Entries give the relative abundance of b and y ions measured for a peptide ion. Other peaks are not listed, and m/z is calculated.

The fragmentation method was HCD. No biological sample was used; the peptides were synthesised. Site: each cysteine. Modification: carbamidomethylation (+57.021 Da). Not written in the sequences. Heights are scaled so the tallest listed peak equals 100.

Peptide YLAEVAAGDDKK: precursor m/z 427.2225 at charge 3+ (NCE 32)
147.113	14	y1
195.621	2	y3^2
275.208	55	y2
277.155	36	b2
281.645	7	y5^2
317.164	14	y6^2
348.192	20	b3
352.682	9	y7^2
390.235	27	y3
402.217	9	y8^2
466.738	2	y9^2
477.234	20	b4
502.256	7	y10^2
505.262	9	y4
562.283	73	y5
576.303	9	b5
633.320	95	y6
647.340	2	b6
704.357	100	y7
803.426	45	y8
932.468	11	y9
1003.505	5	y10

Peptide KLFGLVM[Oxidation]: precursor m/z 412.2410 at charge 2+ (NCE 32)
166.053	100	y1
242.186	6	b2
265.122	27	y2
389.255	13	b3
446.276	5	b4
559.360	20	b5
658.429	9	b6

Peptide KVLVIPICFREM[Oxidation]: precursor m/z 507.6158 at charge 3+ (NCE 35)
166.053	16	y1
228.171	3	b2
299.636	1	y4^2
325.734	7	b6^2
341.255	7	b3
379.652	10	y5^2
436.194	1	y6^2
440.323	35	b4
451.197	6	y3
484.720	23	y7^2
541.262	1	y8^2
553.407	100	b5
598.265	27	y4
650.460	12	b6
758.296	60	y5
763.544	7	b7
871.380	9	y6
968.433	8	y7

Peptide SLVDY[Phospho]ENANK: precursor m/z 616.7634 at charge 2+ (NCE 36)
147.113	24	y1
201.123	100	b2
261.156	23	y2
300.192	3	b3
332.193	16	y3
446.236	25	y4
516.705	12	y8^2
575.278	14	y5
818.308	30	y6
933.335	97	y7
1032.403	62	y8

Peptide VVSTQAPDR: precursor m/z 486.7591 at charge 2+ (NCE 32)
175.119	7	y1
199.144	22	b2
286.176	3	b3
344.175	1	y6^2
387.199	9	y3
458.236	15	y4
586.294	12	y5
687.342	11	y6
774.374	100	y7
873.442	8	y8